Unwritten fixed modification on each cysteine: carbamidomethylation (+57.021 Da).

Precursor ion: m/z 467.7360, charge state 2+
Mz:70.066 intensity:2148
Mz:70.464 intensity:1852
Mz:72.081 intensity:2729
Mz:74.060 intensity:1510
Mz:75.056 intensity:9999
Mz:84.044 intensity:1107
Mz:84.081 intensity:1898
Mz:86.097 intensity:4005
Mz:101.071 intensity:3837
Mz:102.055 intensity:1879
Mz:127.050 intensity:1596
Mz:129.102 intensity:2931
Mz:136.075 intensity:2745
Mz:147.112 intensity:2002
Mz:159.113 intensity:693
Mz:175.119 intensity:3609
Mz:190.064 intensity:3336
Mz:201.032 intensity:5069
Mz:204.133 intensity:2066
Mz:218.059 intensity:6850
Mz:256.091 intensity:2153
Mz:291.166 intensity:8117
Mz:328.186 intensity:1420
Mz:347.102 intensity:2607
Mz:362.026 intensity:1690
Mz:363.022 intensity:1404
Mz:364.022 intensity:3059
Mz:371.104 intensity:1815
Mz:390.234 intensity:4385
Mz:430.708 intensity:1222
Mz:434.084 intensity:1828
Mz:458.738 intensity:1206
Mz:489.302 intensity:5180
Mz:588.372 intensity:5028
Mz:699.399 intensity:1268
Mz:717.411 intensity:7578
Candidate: GCEVVVSGK (prob. 99%)
Mods: only the fixed ones
Chemical formula: C38H67N11O14S
Explained intensity: 55%
Bond coverage: 7 of 8
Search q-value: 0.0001
Taxon: Homo sapiens
Neutral mass: 933.457 Da
Residues the ladder does not order: G1-C2
Peak assignments:
V immonium	72.081
E-H2O immonium	84.044
K-NH3 immonium	84.081
E immonium	102.055
y1-H2O	129.102
y1	147.112
a2	190.064
y2	204.133
b2	218.059
y3	291.166
int. EVV	328.186
b3	347.102
y4	390.234
y8-NH3²⁺	430.708
y5	489.302
y6	588.372
y7-H2O	699.399
y7	717.411

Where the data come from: Sample source (organism): Homo sapiens. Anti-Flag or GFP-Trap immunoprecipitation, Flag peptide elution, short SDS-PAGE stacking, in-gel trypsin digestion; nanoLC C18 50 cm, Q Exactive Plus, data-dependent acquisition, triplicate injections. Sample conditions: strain: MiaPaCa-2; material: cell lysate immunoprecipitate; genotype: Flag-NUPR1 overexpression; treatment: control (complete DMEM); time: 24 h; extract: anti-Flag immunoprecipitation. The proteins were cleaved with trypsin. How were the spectra acquired? On Q Exactive Plus, using HCD.